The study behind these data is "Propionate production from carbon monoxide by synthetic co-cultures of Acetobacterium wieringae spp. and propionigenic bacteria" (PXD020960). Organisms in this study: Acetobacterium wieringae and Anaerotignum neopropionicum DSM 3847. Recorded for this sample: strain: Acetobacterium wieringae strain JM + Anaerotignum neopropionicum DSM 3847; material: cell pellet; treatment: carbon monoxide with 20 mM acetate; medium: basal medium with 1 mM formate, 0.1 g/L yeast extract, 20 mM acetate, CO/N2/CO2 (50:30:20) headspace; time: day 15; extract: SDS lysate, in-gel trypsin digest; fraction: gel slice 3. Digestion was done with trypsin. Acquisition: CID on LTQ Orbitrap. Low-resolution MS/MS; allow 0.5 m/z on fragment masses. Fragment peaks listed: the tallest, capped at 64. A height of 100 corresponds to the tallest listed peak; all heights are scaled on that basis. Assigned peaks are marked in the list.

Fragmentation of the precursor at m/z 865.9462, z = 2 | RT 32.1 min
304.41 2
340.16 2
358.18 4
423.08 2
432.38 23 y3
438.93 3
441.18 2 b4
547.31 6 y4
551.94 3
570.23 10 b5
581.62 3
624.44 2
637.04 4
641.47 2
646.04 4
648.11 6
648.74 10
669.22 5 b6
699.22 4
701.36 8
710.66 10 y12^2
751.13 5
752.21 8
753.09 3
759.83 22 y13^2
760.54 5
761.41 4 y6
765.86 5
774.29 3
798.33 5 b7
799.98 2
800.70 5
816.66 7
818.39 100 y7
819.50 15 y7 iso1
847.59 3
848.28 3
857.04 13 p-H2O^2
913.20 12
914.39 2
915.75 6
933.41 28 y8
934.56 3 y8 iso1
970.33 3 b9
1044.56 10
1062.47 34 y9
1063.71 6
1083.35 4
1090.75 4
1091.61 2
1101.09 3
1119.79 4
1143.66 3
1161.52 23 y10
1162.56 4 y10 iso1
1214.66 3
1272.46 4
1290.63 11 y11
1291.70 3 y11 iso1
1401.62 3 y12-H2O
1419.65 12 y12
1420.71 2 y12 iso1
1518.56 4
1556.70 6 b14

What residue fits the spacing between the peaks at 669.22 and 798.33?
Observed difference: 129.11. Matching residue: glutamate (E). Residue mass: 129.04.

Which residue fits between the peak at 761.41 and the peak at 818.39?
The residue matching the gap of 56.98 is glycine (G), residue mass 57.02.

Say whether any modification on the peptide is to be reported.
No reportable modification.

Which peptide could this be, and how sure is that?
VLVEEVEDGLTDKER (prob. 0.99)

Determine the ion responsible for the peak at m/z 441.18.
For m/z 441.18, the assignment is b4: the first 4 residues (VLVE), charge 1+.

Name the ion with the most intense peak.
You are looking at y7 at m/z 818.39, which corresponds to the last 7 residues (GLTDKER), charge 1+.